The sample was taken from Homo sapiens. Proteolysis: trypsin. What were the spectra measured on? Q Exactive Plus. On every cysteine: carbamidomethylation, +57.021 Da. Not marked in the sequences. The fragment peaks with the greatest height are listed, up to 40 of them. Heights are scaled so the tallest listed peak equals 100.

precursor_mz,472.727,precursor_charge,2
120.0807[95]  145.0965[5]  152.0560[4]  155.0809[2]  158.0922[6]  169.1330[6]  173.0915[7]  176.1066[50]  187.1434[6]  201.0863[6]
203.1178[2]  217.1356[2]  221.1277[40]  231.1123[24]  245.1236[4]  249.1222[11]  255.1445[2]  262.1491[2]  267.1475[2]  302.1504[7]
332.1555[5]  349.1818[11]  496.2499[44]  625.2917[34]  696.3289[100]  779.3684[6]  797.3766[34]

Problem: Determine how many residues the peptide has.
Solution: Its length is 8 residues.

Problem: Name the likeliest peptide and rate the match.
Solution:
1) FTAEFSSR	near certain

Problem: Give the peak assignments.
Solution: y2 at 262.1491, y3 at 349.1818, y4 at 496.2499, y5 at 625.2917, y6 at 696.3289, y7 at 797.3766, b2 at 249.1222, y1-NH3 at 158.0922, y2-NH3 at 245.1236, y3-NH3 at 332.1555, y7-H2O at 779.3684, b2-H2O at 231.1123, b3-H2O at 302.1504, a2 at 221.1277, internal-TA-CO at 145.0965, internal-TA-H2O at 155.0809, internal-TA at 173.0915, internal-AE at 201.0863, imm F at 120.0807

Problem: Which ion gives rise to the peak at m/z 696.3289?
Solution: m/z 696.3289 is identified as y6, representing the last 6 residues (AEFSSR), charge 1+.

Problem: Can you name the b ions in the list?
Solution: b2.

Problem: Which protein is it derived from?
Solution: FAS-associated factor 1 (FAF1, Q9UNN5), residues 337 to 344.